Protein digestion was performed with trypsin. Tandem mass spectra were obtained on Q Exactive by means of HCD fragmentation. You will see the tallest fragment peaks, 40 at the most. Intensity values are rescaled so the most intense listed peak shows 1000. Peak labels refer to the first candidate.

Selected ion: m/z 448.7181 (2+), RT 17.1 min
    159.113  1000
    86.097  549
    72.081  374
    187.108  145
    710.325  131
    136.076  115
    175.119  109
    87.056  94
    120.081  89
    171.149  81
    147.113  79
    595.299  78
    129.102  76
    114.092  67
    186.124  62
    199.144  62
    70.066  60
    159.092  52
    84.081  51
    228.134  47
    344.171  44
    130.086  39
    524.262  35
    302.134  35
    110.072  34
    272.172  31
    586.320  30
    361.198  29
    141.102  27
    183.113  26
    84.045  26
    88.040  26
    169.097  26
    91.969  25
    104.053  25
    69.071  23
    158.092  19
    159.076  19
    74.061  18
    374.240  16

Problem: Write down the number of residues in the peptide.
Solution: 7 residues long.

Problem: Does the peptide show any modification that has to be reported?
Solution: No, none.

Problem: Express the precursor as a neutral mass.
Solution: 895.422 Da, the result of (m/z minus 1.00728) times 2.

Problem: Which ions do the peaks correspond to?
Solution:
y1 175.119
y2 361.198
y3 524.262
y4 595.299
y5 710.325
b2 187.108
b3 302.134
y1-NH3 158.092
y2-NH3 344.171
b2-H2O 169.097
a2 159.113
immonium V 72.081
immonium D 88.040
immonium Y 136.076
immonium W 159.092

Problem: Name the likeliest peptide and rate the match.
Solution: SVDAYWR
Certainty: 98%

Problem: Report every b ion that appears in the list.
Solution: b2 and b3.

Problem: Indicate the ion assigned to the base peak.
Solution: Peak m/z 159.113 -> a2: the first 2 residues (SV), charge 1+, minus CO.

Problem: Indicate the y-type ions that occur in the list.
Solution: y1, y2, y3, y4 and y5.

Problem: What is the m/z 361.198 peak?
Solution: Assignment for m/z 361.198: y2, i.e. the last 2 residues (WR), charge 1+.